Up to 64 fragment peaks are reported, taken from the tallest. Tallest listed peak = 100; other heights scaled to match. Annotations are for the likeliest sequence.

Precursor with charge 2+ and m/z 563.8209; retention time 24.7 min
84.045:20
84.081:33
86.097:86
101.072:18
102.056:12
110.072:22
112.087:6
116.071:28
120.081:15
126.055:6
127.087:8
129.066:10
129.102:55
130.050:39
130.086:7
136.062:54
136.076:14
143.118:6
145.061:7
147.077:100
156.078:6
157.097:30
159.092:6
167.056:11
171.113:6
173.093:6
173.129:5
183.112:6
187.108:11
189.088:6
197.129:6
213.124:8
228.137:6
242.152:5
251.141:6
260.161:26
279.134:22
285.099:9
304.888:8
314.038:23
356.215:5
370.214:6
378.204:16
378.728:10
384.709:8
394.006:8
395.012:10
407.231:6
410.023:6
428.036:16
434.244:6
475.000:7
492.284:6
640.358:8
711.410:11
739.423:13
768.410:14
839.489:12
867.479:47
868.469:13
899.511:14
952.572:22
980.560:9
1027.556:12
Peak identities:
imm(Q-NH3): 84.05
imm(L/I): 86.10
imm(Q): 101.07
imm(R-NH3): 112.09
y1-H2O: 129.07
a2: 129.10
y1-NH3: 130.05
y1: 147.08
b2: 157.10
b3: 228.14
y2-H2O: 242.15
y2: 260.16
b8²⁺: 370.21
b9²⁺: 434.24
b8: 739.42
a9: 839.49
b9: 867.48
y8: 899.51
a10: 952.57
b10: 980.56
y10: 1027.56
Best match: VGAGGRQLQIQ - almost certain
Monoisotopic mass: 1125.6255 Da; Mass error: +1.6 ppm; Share of listed intensity explained: 52%; Cleavages seen: 6 of 10; From protein: Uncharacterized protein (HERILL_LOCUS15938, A0A7R8Z2J4); Position in protein: 82-92; Observed mass: 1125.627 Da; Stretches of unproven order: G4-L8

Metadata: This one is from Hermetia illucens. Experimental condition: material: whole larvae; time: fifth-instar larvae, 24 h after challenge; treatment: untreated control; extract: 8 M urea lysate, ultrafiltration filtrate (peptides). Measurement was carried out with no protease digestion. Run on Q Exactive HF-X, fragmented with HCD.